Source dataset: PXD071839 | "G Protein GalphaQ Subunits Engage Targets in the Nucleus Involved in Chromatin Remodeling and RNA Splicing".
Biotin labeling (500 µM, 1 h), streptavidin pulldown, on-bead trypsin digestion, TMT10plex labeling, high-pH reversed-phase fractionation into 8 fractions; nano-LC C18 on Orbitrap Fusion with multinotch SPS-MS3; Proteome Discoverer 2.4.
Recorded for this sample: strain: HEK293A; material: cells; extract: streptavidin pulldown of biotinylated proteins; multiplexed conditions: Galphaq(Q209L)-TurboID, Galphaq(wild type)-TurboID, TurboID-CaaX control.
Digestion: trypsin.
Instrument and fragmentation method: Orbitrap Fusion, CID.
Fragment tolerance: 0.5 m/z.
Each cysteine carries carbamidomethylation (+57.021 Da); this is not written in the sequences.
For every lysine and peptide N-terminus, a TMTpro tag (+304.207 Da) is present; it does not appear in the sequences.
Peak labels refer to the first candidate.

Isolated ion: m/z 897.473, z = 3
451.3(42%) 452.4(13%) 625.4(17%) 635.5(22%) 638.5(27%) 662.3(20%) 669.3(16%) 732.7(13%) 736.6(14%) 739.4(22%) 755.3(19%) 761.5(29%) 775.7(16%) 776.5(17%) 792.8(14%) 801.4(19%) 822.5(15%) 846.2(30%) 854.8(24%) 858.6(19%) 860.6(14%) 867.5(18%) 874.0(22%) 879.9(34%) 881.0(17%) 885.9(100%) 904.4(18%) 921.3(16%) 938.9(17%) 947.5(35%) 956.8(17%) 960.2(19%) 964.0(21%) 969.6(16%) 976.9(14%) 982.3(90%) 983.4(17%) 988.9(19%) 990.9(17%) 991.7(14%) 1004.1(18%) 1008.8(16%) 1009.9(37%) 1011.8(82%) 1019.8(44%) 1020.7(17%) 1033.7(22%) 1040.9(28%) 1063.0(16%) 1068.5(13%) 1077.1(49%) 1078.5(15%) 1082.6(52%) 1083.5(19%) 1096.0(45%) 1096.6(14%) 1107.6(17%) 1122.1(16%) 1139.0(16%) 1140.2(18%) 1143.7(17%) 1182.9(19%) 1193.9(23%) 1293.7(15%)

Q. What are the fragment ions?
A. y1 = 451.3; y1+i = 452.4; y3 = 625.4; b9-18^2 = 638.5; y4 = 739.4; b13-18^2 = 846.2; y5 = 867.5; y6 = 982.3; y6+i = 983.4; b16^2 = 1033.7; b17^2 = 1077.1; b7 = 1107.6; b9 = 1293.7

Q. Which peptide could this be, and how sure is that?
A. WTTVDSISVNTSLDQNSSK - confident

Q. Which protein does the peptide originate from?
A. Trinucleotide repeat-containing gene 6A protein (TNRC6A, Q8NDV7), residues 1538 to 1556.

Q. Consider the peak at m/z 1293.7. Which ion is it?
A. At m/z 1293.7: b9, corresponding to the first 9 residues (WTTVDSISV), charge 1+.

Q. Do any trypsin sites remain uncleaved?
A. Count: 0.

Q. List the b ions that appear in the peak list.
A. b7, b9, b16 and b17.